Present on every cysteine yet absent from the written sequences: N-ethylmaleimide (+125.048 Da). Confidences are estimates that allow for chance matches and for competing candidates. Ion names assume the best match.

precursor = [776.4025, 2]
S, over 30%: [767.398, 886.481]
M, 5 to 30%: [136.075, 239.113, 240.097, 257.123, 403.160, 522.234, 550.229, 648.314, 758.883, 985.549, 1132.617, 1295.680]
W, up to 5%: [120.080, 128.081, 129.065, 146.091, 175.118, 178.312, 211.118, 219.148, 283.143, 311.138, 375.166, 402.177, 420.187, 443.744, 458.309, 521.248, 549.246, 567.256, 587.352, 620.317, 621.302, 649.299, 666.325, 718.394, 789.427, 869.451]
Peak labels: 175.118 = y(1); 458.309 = y(4); 587.352 = y(5); 718.394 = y(6); 789.427 = y(7); 886.481 = y(8); 443.744 = y(8) 2+; 985.549 = y(9); 1132.617 = y(10); 1295.680 = y(11); 257.123 = b(2); 420.187 = b(3); 567.256 = b(4); 666.325 = b(5); 869.451 = y(8)-NH3; 239.113 = b(2)-H2O; 240.097 = b(2)-NH3; 402.177 = b(3)-H2O; 403.160 = b(3)-NH3; 549.246 = b(4)-H2O; 550.229 = b(4)-NH3; 648.314 = b(5)-H2O; 649.299 = b(5)-NH3; 767.398 = precursor-H2O 2+; 283.143 = YF-CO internal; 311.138 = YF internal; 120.080 = imm(F); 136.075 = imm(Y)
Best candidate: QQYFVPAMEGLLR
Confidence in the match: confident
Formula: C71H110N18O19S | Theoretical neutral mass: 1550.7915 Da | Error: -0.7 ppm | Explained intensity: 92% | Cleavages seen: 9 of 12 | Observed mass: 1550.790 Da | Order not shown by the fragments: G10-L12

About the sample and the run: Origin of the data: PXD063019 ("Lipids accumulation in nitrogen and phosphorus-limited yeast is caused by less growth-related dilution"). The study covers Yarrowia lipolytica and Rhodotorula toruloides. Conditions of this sample: strain: IFO0880; material: cells; method: label-free data-dependent acquisition, Orbitrap Fusion Lumos. Protease for the digest: trypsin. The data were collected using HCD fragmentation.